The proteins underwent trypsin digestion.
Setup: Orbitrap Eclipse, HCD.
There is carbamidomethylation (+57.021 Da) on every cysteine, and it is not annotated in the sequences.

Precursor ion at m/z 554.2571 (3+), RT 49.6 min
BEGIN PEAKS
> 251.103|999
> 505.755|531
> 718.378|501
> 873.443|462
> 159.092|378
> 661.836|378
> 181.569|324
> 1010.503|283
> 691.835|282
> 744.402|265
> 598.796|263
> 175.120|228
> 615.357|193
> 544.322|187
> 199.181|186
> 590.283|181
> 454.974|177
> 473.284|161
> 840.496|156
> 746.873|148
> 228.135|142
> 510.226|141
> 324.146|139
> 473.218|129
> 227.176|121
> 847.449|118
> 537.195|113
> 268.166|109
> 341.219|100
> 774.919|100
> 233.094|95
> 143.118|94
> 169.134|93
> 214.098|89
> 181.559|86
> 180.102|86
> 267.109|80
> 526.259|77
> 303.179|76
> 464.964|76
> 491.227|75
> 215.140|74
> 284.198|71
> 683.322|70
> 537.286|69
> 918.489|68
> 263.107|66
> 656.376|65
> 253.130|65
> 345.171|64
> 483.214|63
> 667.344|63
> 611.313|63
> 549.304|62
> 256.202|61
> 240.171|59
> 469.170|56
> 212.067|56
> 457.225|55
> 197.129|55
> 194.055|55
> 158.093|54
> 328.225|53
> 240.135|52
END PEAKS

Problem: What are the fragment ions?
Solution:
| m/z | ion |
|---|---|
| 143.12 | imm K(ac) |
| 158.09 | y1-NH3 |
| 159.09 | imm W |
| 175.12 | y1 |
| 251.10 | a2 |
| 267.11 | int HE |
| 303.18 | y2 |
| 324.15 | int WH |
| 473.28 | y3 |
| 505.76 | y8++ |
| 510.23 | int WWH |
| 544.32 | y4 |
| 590.28 | y9-NH3++ |
| 598.80 | y9++ |
| 615.36 | y5 |
| 683.32 | y10-NH3++ |
| 691.84 | y10++ |
| 744.40 | y6 |
| 873.44 | y7 |
| 1010.50 | y8 |

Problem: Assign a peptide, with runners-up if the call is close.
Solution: DYWWHEEAAK[Acetyl]QR - confident, 99%

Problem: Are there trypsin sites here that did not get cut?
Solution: None.

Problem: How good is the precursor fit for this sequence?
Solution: Calculated m/z 554.2549 implies an error of +3.9 ppm.